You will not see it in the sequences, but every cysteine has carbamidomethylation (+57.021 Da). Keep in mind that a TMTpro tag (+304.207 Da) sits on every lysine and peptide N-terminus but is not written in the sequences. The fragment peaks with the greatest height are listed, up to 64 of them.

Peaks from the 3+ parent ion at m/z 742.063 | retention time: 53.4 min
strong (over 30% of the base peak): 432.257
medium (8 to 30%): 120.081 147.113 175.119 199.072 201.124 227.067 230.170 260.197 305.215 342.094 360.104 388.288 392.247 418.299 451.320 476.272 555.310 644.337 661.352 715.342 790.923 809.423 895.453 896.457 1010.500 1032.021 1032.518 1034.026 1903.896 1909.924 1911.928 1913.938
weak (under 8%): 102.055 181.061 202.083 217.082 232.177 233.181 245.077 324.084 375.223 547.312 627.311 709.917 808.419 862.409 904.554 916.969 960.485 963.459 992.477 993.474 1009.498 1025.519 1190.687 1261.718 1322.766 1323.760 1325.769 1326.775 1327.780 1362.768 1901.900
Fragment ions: [(120.081, "imm. F"), (175.119, "y1"), (305.215, "intact tag"), (392.247, "b1"), (432.257, "y4"), (555.310, "b2"), (627.311, "y6-NH3"), (644.337, "y6"), (715.342, "b3"), (790.923, "b8++"), (862.409, "b4"), (916.969, "y13++"), (960.485, "b12-NH3++"), (963.459, "b5"), (1190.687, "y8"), (1261.718, "y9"), (1362.768, "y10")]
Top hit: SYCFTANKPDGSIR, probability 0.99
Formula: C85[13C]14H156N22[15N]4O29S
Calculated mass: 2223.1603 Da
Bond coverage: 9 of 13
Species: Homo sapiens
Residues whose order the peaks leave open: N7-K8, P9-D10, G11-I13

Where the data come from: Experimental condition: organism: Homo sapiens; influenza A virus; strain: A549; material: cells; fraction: F13. Cleaved with trypsin. Fragmentation technique: HCD.